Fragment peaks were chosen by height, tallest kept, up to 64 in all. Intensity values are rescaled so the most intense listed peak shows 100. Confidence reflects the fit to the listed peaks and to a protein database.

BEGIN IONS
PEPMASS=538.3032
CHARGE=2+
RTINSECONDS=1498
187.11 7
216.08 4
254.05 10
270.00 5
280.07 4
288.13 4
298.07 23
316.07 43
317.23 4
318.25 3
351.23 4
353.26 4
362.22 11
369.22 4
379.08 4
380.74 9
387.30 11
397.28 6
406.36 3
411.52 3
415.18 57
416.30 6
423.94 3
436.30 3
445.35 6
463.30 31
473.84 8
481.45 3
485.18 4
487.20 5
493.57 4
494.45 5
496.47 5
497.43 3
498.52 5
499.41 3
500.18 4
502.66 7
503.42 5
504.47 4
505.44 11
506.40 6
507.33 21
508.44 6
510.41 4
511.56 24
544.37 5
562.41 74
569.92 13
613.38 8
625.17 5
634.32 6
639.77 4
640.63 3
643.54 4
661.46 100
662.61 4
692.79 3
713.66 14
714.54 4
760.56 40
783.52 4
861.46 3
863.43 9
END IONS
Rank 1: (+27.99)-TGEVVVTSKK [moderate]; or T(+27.99)GEVVVTSKK [very weak]
Neutral mass: 1074.592 Da
Assigned peaks, assuming the first:
362.22	y3
463.30	y4
562.41	y5
661.46	y6
760.56	y7
380.74	y7(2+)
187.11	b2
316.07	b3
415.18	b4
613.38	b6
544.37	y5-H2O
643.54	y6-H2O
298.07	b3-H2O
397.28	b4-H2O
288.13	a3
387.30	a4
416.30	b4 M+1
662.61	y6 M+1

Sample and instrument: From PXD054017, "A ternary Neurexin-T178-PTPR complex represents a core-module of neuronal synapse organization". Organisms in this study: Mus musculus and Rattus norvegicus. Experimental condition: material: brain membrane fraction; treatment: affinity purification with anti-RTN4R; method: Orbitrap Elite, CID top10. The peptides come from proteins digested with trypsin. Low-resolution MS/MS; allow 0.5 m/z on fragment masses.